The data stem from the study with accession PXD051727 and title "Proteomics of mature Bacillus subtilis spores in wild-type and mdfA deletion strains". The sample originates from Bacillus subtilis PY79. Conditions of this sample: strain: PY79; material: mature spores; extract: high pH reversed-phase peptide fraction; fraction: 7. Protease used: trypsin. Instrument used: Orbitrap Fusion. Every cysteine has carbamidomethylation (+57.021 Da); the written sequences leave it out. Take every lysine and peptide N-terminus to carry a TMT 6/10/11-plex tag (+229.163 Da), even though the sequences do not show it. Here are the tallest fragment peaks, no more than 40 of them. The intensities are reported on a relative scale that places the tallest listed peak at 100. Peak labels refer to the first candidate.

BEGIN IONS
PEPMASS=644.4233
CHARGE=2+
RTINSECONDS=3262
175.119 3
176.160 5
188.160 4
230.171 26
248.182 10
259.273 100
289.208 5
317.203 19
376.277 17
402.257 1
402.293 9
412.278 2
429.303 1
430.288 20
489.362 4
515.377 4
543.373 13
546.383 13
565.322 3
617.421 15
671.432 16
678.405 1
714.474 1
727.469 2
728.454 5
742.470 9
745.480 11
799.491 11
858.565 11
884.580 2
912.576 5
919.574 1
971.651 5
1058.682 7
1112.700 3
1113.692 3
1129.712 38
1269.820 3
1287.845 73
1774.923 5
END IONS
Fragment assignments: whole tag at 230.171 | a1 at 289.208 | b1 at 317.203 | y1 at 376.277 | a2 at 402.293 | b2-H2O at 412.278 | b2 at 430.288 | y2 at 489.362 | a3 at 515.377 | b3 at 543.373 | y3 at 546.383 | y4 at 617.421 | b4 at 671.432 | a5 at 714.474 | y5-NH3 at 728.454 | b5 at 742.470 | y5 at 745.480 | b6 at 799.491 | y6 at 858.565 | a7 at 884.580 | b7 at 912.576 | y7 at 971.651 | prec at 1287.845
Match: SIIQAGIK
ID confidence: 99%
Molecular formula: C53[13C]8H108N12[15N]2O15
Error: -0.6 ppm
Bonds covered: 7 of 7
From protein: ComE operon protein 2 (comEB, P32393)
Location: 104-111
Protein's organism: Bacillus subtilis
Order not shown by the fragments: none